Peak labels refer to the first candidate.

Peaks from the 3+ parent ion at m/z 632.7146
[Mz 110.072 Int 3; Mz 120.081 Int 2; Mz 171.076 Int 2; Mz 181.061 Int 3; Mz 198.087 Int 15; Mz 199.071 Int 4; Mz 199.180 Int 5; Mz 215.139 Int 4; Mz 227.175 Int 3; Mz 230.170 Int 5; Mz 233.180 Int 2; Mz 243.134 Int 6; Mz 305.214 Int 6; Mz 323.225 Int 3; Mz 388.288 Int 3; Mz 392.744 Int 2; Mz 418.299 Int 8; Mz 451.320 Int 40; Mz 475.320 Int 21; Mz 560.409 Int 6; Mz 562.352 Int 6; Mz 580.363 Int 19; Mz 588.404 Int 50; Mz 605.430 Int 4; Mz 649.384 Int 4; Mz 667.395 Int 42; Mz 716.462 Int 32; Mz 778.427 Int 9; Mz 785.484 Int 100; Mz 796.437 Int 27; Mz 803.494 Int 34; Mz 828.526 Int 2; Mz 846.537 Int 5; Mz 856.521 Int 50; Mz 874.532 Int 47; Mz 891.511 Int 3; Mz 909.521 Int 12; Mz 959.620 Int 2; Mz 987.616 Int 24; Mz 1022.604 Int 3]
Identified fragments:
451.320	y1
580.363	y2
667.395	y3
796.437	y4
909.521	y5
1022.604	y6
418.299	b1
475.320	b2
588.404	b3
716.462	b4
803.494	b5
874.532	b6
987.616	b7
562.352	y2-H2O
649.384	y3-H2O
778.427	y4-H2O
891.511	y5-H2O
785.484	b5-H2O
856.521	b6-H2O
560.409	a3
846.537	a6
959.620	a7
199.180	internal-LL-CO
215.139	internal-LE-CO
227.175	internal-LL
243.134	internal-LE
305.214	whole tag
Possible identities:
1. [TMTpro]-LGIQSALLESEK[TMTpro] (confidence 0.99)
Mods: a TMTpro tag on the N-terminus and a TMTpro tag on K12; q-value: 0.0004; Protein: Glutaredoxin-related protein 5, mitochondrial (GLRX5, A0A9F2NVI1); Location: 142-153; Neutral mass: 1895.122 Da; Order not fixed by the main ion series: none

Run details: The sample was obtained from Python bivittatus. Conditions of this sample: material: heart ventricle tissue; mixed: pooled feeding timepoints (TMT multiplex). The sample was digested using trypsin. The peptides were measured on Q Exactive HF-X. Peaks come from MaxQuant's processed lists, in which most multiply charged fragments are given as 1+.